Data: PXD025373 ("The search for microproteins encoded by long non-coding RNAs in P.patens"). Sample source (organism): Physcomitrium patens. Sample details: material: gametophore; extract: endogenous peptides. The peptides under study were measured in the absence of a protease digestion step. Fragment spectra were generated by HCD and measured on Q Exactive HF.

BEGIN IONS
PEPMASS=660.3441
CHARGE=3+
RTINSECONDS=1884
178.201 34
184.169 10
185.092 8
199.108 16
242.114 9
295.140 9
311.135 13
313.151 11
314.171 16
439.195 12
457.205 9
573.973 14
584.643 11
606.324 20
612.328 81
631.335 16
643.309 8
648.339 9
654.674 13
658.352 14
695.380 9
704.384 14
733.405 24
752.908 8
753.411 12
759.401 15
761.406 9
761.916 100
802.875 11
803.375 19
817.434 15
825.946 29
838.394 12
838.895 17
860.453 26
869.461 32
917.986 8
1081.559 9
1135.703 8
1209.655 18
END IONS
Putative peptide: SGPSQGGGVLDRPTIDKPTP
Confidence in the match: 0.90
Molecular formula: C84H139N25O30
Monoisotopic mass: 1978.0120 Da
Intensity explained: 64%
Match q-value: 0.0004
Residues the ladder does not order: G7-K17, P18-P20
Interpreted peaks:
- 761.916: y15 2+
- 612.328: y18 3+
- 869.461: y17 2+
- 825.946: y16 2+
- 860.453: y17-H2O 2+
- 733.405: y14 2+
- 314.171: y3
- 199.108: y2-H2O
- 631.335: y19 3+
- 817.434: y16-NH3 2+
- 654.674: parent-NH3 3+
- 311.135: b4-H2O
- 753.411: y7-H2O
- 439.195: b5-H2O
- 313.151: internal PSQ
- 242.114: b3
- 295.140: internal PSQ-H2O
- 457.205: b5
- 917.986: y18 2+
- 752.908: y15-H2O 2+
- 185.092: internal PS